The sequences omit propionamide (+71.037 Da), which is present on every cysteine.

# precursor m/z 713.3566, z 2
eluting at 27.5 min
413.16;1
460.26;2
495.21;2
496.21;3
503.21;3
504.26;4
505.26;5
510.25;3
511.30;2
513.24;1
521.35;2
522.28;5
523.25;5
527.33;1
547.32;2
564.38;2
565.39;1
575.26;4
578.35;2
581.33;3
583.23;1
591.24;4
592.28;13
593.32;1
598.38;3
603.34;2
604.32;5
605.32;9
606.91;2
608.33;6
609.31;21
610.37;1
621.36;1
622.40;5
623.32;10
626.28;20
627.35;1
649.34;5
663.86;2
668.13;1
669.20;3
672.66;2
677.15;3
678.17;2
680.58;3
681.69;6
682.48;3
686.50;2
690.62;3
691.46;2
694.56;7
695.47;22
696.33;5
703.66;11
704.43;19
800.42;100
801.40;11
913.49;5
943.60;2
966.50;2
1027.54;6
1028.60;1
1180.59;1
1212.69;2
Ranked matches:
1. VNGQNIPQDDVAR (near certain)
Modifications: none | Theoretical neutral mass: 1424.7008 Da | Precursor mass error: -1.5 ppm | Intensity explained: 60% | Cleavages seen: 7 of 12 | Organism: Clostridioides difficile | Precursor neutral mass: 1424.699 Da
Marked peaks: 460.26 = y_4; 575.26 = y_5 +D; 800.42 = y_7 +PQ; 913.49 = y_8 +I; 1027.54 = y_9 +N; 1212.69 = y_11 +GQ; 606.91 = y_11^2+; 626.28 = b_6; 966.50 = b_9 +PQD; 1180.59 = b_11 +DV; 495.21 = b_5-H2O; 496.21 = b_5-NH3; 608.33 = b_6-H2O; 609.31 = b_6-NH3; 695.47 = a_7; 704.43 = precursor-H2O^2+; 610.37 = b_6-NH3 iso1; 627.35 = b_6 iso1; 801.40 = y_7 iso1; 1028.60 = y_9 iso1

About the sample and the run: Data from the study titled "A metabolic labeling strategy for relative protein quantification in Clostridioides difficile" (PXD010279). Species: Clostridioides difficile 630. Conditions of this sample: strain: 630Δerm; material: cells; extract: cytosolic protein fraction; medium: brain heart infusion (BHI) complex medium; time: late exponential phase; internal standard: 15N-labelled cells grown on 15N-CDCM. The peptides result from digestion with trypsin. The instrument was LTQ Orbitrap Velos, and the fragmentation method was CID. The fragment scans are low resolution (about ±0.5 m/z).